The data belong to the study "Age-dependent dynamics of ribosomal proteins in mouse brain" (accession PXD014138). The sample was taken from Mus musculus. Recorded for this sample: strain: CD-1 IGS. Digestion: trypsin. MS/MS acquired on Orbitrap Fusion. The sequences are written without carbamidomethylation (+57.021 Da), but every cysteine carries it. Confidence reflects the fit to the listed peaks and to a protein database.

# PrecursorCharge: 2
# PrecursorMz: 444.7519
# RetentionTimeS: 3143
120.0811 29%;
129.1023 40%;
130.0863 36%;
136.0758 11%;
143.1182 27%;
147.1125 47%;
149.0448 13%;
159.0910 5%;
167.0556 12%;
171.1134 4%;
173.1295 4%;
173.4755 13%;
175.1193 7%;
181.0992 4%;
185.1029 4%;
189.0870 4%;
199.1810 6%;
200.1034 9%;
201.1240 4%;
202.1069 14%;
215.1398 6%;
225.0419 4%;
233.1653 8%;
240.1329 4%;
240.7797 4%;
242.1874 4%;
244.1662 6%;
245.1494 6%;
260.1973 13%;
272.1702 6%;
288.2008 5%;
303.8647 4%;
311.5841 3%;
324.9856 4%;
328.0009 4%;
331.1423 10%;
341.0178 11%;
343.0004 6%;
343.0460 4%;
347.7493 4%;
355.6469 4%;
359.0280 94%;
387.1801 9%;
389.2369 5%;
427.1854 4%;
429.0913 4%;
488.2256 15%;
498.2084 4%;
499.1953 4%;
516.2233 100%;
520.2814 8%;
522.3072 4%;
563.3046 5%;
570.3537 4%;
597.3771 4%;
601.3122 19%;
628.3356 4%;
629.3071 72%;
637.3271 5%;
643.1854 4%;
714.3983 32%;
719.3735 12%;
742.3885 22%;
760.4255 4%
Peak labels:
- 147.1125: y1+ +K
- 260.1973: y2+ +L
- 185.1029: b1+ +[Formyl]-R
- 387.1801: b3+ +AM
- 516.2233: b4+ +E
- 629.3071: b5+ +L
- 742.3885: b6+ +L
- 129.1023: y1-H2O+
- 130.0863: y1-NH3+
- 242.1874: y2-H2O+
- 498.2084: b4-H2O+
- 499.1953: b4-NH3+
- 488.2256: a4+
- 601.3122: a5+
- 714.3983: a6+
Candidates, best first:
1. [Formyl]-RAMELLK | 0.80
Measured neutral mass: 887.489 Da